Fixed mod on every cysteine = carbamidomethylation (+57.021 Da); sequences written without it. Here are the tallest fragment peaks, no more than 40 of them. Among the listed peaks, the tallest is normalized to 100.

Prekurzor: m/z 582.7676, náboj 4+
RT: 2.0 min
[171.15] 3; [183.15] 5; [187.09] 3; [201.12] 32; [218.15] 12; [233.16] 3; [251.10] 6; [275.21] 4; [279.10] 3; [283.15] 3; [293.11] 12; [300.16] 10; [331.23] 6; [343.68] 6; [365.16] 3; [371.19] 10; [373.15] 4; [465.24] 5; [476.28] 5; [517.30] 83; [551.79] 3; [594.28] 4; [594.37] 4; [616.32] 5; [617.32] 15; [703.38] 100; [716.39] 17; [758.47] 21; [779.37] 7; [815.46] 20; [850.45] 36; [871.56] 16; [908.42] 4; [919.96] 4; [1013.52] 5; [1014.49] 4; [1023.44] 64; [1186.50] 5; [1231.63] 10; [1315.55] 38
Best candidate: DLVYEANEDYEHFWGELAK (prob. 90%)
PTMs: none
Elemental formula: C107H146N24O35
Calculated mass: 2327.0382 Da
Precursor mass error: +1.3 ppm
Cleavages seen: 5 of 18
Source protein: Acetyl-coenzyme A synthetase (acsA, A0ABD6QX30)
Protein's organism: Helicobacter pylori
Precursor neutral mass: 2327.041 Da
Order not fixed by the main ion series: D1-H12, G15-E16, A18-K19
Annotation:
703.38: y6
517.30: y5
850.45: y7
201.12: a2
293.11: internal-YE
218.15: y2
371.19: internal-GELA
300.16: internal-GEL
331.23: y3
343.68: y6-NH3++
251.10: internal-DY-CO
373.15: internal-WGE
279.10: internal-DY

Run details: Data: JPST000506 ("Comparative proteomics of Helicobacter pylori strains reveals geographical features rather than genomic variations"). The sample: organism: Helicobacter pylori. Digested with trypsin.